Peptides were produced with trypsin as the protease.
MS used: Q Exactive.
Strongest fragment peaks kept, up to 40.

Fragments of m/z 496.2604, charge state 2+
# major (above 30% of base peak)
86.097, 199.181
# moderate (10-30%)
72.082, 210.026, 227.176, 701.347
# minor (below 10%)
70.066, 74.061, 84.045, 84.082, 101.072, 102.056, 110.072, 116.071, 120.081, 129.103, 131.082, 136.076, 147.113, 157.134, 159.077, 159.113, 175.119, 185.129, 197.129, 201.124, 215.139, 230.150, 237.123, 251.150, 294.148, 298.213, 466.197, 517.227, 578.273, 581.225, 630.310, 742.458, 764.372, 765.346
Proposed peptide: LLALDGDM(ox)K 0.99
Calculated monoisotopic mass: 990.5056 Da
Explained intensity: 63%
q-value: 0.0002
Observed mass: 990.506 Da
Annotated peaks:
m/z 84.082: immonium K-NH3
m/z 86.097: immonium L/I
m/z 129.103: y1-H2O
m/z 147.113: y1
m/z 157.134: internal LA-CO
m/z 185.129: internal LA
m/z 199.181: a2
m/z 227.176: b2
m/z 230.150: y2-CH4SO
m/z 294.148: y2
m/z 298.213: b3
m/z 466.197: y4
m/z 517.227: y5-CH4SO
m/z 581.225: y5
m/z 630.310: y6-CH4SO
m/z 701.347: y7-CH4SO
m/z 765.346: y7